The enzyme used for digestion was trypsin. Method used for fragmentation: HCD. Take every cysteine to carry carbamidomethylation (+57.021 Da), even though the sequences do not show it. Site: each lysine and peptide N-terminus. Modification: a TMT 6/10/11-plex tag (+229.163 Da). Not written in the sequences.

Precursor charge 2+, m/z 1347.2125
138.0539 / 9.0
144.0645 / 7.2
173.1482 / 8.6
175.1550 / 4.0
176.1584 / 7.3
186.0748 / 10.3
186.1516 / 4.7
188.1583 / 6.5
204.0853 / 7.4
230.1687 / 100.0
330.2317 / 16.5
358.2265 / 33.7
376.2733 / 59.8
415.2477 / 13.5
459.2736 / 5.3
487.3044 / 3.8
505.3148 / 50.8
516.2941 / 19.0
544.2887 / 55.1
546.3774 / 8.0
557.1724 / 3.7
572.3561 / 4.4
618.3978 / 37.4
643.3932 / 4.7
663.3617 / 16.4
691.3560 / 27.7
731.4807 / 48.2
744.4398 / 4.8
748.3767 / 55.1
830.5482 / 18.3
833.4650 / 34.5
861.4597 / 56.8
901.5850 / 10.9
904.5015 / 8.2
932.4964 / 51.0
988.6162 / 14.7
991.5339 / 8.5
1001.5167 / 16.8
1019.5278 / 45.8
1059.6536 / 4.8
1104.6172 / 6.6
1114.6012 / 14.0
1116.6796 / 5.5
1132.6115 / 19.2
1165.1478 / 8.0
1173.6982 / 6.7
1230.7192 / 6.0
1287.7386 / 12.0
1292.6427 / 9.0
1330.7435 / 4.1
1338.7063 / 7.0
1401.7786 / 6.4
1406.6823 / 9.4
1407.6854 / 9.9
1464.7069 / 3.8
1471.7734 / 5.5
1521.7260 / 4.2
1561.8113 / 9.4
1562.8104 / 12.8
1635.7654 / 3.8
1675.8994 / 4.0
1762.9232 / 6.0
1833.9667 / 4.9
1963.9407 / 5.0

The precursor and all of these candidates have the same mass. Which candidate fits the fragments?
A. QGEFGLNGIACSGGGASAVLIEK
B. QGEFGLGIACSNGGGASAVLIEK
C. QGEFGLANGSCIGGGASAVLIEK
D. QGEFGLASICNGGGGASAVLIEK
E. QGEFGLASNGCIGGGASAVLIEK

D: QGEFGLASICNGGGGASAVLIEK. Matched b and y ions stand at 17 for A, 17 for B, 18 for C, 25 for D and 19 for E.

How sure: 99%
Annotation: 230.1687: tag ion, 330.2317: a1, 358.2265: b1, 376.2733: y1, 415.2477: b2, 487.3044: y2-H2O, 505.3148: y2, 516.2941: a3, 544.2887: b3, 618.3978: y3, 663.3617: a4, 691.3560: b4, 731.4807: y4, 748.3767: b5, 830.5482: y5, 833.4650: a6, 861.4597: b6, 901.5850: y6, 904.5015: a7, 932.4964: b7, 988.6162: y7, 991.5339: a8, 1001.5167: b8-H2O, 1019.5278: b8, 1059.6536: y8, 1104.6172: a9, 1114.6012: b9-H2O, 1116.6796: y9, 1132.6115: b9, 1173.6982: y10, 1230.7192: y11, 1287.7386: y12, 1292.6427: b10, 1338.7063: prec-NH3++, 1401.7786: y13, 1406.6823: b11, 1407.6854: b11 13C, 1561.8113: y14, 1562.8104: y14 13C